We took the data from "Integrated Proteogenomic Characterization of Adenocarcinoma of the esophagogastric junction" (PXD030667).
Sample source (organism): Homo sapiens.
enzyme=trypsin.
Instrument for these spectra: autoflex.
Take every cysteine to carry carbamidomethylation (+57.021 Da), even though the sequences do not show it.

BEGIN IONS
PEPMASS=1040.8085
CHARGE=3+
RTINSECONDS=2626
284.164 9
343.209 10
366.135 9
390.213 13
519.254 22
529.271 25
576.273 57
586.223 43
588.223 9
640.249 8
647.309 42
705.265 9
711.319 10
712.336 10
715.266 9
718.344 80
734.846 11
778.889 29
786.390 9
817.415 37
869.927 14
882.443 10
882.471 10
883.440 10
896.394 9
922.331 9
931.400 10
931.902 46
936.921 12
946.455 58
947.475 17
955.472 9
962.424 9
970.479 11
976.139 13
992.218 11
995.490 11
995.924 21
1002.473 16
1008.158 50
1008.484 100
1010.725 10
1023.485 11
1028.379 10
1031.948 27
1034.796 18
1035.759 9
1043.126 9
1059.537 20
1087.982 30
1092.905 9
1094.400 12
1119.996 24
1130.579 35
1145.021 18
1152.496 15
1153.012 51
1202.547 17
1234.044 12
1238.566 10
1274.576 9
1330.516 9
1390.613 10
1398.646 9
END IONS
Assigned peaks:
y4 390.213
y5 +E 519.254
y6 +G 576.273
y7 +A 647.309
y8 +A 718.344
y9 +V 817.415
y10 +E 946.455
y11 +I 1059.537
y12 +A 1130.579
y23++ 1119.996
b3 +RVS 343.209
b5 +GE 529.271
b8 +PQQ 882.443
b14 1398.646
b18++ 931.400
b19++ +E 995.924
b21++ +AI 1087.982
b22++ +E 1152.496
b10-H2O 1008.484
precursor-H3PO4+++ 1008.158
precursor-H2O+++ 1034.796
b8 iso1 883.440
Likeliest peptide: RVSGEPQQSGDGSLS[Phospho]PQAEAIEVAAGESAGR
Est. probability: 0.70
Other candidates: RVSGEPQQS[Phospho]GDGSLSPQAEAIEVAAGESAGR [0.10]; RVSGEPQQSGDGS[Phospho]LSPQAEAIEVAAGESAGR [0.05]
Species: Homo sapiens